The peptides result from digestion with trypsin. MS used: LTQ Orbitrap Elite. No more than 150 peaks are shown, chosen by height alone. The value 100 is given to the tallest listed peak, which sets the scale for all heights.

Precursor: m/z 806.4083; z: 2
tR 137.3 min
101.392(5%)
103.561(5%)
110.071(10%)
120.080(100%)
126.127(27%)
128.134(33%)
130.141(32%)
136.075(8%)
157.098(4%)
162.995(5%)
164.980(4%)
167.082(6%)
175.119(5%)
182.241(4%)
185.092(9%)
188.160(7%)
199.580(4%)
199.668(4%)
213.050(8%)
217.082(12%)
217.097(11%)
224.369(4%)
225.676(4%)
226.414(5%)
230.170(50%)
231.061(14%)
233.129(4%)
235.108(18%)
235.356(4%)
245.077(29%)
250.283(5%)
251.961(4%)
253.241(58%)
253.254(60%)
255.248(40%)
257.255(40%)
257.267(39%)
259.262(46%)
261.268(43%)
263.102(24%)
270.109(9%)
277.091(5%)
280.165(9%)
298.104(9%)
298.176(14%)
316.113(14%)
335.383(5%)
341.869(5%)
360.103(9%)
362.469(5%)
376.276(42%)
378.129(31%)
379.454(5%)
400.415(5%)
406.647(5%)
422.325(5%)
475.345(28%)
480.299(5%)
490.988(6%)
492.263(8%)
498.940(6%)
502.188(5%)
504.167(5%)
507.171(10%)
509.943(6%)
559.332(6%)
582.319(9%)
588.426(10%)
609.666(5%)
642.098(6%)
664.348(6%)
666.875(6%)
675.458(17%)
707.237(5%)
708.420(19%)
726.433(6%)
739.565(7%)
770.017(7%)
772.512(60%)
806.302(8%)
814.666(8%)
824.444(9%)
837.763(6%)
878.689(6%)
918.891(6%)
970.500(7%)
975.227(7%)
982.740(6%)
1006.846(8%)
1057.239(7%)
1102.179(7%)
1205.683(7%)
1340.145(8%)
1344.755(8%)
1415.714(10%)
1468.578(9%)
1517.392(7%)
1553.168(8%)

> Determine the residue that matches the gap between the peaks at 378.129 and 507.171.
The peaks are 129.042 apart, matching glutamate (E) with residue mass 129.043.

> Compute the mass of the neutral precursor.
The calculation (m/z − 1.00728) × 2 returns 1610.802 Da.

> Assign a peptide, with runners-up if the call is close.
FDDEADFPSLVK[+229.1629] - 99%

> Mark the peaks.
m/z 120.080: immonium F
m/z 772.512: y5
m/z 230.170: tag ion
m/z 376.276: y1
m/z 128.134: reporter
m/z 130.141: reporter
m/z 378.129: b3
m/z 475.345: y2
m/z 126.127: reporter
m/z 263.102: b2
m/z 235.108: a2
m/z 675.458: y4
m/z 316.113: int(DEA)
m/z 298.176: int(PSL)
m/z 588.426: y3
m/z 507.171: b4
m/z 280.165: int(PSL-18)
m/z 360.103: int(DDE)
m/z 298.104: int(DEA-18)

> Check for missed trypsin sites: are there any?
None.